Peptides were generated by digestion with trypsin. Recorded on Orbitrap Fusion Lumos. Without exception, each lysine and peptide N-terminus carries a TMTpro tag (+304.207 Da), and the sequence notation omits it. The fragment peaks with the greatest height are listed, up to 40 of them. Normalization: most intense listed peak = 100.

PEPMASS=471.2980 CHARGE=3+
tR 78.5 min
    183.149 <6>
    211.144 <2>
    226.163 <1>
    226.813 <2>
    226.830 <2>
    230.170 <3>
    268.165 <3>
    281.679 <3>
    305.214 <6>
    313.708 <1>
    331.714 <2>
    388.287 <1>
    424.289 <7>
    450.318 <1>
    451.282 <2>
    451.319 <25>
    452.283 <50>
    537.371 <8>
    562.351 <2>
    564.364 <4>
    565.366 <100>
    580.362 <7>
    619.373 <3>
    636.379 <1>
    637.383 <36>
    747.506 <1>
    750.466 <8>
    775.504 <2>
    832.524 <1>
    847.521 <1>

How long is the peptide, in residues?
7 residues long.

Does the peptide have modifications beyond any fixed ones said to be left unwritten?
No modification to report.

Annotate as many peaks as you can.
451.319 y1, 226.163 y1++, 580.362 y2, 637.383 y3, 750.466 y4, 847.521 y5, 452.283 b1, 565.366 b2, 775.504 b4, 832.524 b5, 562.351 y2-H2O, 281.679 y2-H2O++, 619.373 y3-H2O, 424.289 a1, 537.371 a2, 747.506 a4, 183.149 LP-CO internal, 211.144 LP internal, 268.165 PLG internal, 305.214 intact tag

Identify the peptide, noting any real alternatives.
FLPLGEK
Posterior probability: 0.99

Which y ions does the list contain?
y1, y2, y3, y4 and y5.